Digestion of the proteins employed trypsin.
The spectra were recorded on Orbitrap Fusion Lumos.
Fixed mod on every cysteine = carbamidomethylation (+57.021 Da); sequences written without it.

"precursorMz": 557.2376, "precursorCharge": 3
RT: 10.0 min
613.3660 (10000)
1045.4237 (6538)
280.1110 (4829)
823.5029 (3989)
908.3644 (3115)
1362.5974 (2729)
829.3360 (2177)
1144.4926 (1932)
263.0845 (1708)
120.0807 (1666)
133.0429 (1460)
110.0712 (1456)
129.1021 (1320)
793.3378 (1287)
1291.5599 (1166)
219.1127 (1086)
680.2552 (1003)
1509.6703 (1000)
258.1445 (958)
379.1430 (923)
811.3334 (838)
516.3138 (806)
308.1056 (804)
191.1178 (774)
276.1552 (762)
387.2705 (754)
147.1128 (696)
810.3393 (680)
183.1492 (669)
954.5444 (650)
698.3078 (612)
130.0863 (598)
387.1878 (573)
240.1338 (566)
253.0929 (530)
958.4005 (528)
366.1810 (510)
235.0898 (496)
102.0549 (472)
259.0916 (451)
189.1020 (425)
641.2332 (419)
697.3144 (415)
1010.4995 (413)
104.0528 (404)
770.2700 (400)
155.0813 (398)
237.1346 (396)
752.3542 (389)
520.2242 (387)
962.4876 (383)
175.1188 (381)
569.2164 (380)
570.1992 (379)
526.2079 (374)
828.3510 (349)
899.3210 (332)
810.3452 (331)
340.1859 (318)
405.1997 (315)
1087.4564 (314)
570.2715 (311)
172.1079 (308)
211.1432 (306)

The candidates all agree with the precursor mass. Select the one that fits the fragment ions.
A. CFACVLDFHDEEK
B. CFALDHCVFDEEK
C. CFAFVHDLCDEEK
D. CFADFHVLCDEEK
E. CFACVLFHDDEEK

Option: C; peptide: CFAFVHDLCDEEK. Matches (b and y ions) = 9 for A, 9 for B, 15 for C, 12 for D and 9 for E.

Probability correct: 0.99
Peak identities: 102.0549 is Imm-E, 110.0712 is Imm-H, 120.0807 is Imm-F, 129.1021 is y_1-H2O, 130.0863 is y_1-NH3, 133.0429 is a_1, 147.1128 is y_1, 191.1178 is internal-FA-CO, 219.1127 is internal-FA, 237.1346 is internal-VH, 253.0929 is internal-HD, 258.1445 is y_2-H2O, 259.0916 is internal-EE, 276.1552 is y_2, 280.1110 is a_2, 308.1056 is b_2, 366.1810 is internal-FAF, 379.1430 is b_3, 387.1878 is y_3-H2O, 405.1997 is y_3, 520.2242 is y_4, 526.2079 is b_4, 680.2552 is y_5, 793.3378 is y_6, 908.3644 is y_7, 1045.4237 is y_8, 1144.4926 is y_9, 1291.5599 is y_10, 1362.5974 is y_11, 1509.6703 is y_12